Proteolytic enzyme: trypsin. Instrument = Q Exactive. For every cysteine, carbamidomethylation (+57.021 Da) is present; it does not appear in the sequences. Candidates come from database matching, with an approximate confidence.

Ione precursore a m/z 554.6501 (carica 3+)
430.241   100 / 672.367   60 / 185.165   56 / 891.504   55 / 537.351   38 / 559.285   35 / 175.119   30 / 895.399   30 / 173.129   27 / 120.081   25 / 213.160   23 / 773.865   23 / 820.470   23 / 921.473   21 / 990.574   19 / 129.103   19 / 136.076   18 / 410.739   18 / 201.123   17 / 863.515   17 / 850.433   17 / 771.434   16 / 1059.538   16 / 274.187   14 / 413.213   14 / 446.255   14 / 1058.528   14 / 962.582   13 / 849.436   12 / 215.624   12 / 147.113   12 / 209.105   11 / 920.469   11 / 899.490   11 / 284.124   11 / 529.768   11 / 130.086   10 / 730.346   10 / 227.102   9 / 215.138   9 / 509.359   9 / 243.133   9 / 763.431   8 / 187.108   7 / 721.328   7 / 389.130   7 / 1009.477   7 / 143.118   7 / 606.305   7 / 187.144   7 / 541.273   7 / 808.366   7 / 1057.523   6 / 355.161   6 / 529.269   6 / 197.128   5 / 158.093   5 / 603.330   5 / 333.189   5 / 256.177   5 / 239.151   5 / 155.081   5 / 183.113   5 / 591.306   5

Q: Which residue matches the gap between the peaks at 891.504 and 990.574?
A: A residue mass of 99.068, that of valine (V), matches the observed gap of 99.070.

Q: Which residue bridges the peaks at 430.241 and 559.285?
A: Taking the difference yields 129.044, in agreement with glutamate (E), residue mass 129.043.

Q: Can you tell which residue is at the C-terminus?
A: R, that is, arginine.

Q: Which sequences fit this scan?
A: VRPLAPEGAVLEPGTR (confidence 0.99)

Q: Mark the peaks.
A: [(120.08, "b2-NH3 2+"), (155.08, "PG internal"), (158.09, "y1-NH3"), (175.12, "y1"), (185.17, "VL-CO internal"), (213.16, "VL internal"), (215.14, "LE-CO internal"), (215.62, "y4 2+"), (227.10, "PE internal"), (239.15, "b2-NH3"), (243.13, "LE internal"), (256.18, "b2"), (284.12, "PEG internal"), (333.19, "y3"), (355.16, "APEG internal"), (410.74, "b8 2+"), (413.21, "y4-NH3"), (430.24, "y4"), (446.26, "b9 2+"), (509.36, "a5"), (537.35, "b5"), (541.27, "y5-H2O"), (559.29, "y5"), (672.37, "y6"), (771.43, "y7"), (820.47, "b8"), (863.52, "a9"), (891.50, "b9"), (899.49, "y9"), (962.58, "a10"), (990.57, "b10")]

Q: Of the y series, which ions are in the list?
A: y1, y3, y4, y5, y6, y7 and y9.

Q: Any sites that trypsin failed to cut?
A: No missed sites.

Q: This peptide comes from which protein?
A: Uncharacterized protein (MXAN_1055, Q1DDF7), residues 81 to 96.

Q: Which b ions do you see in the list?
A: b2, b5, b8, b9 and b10.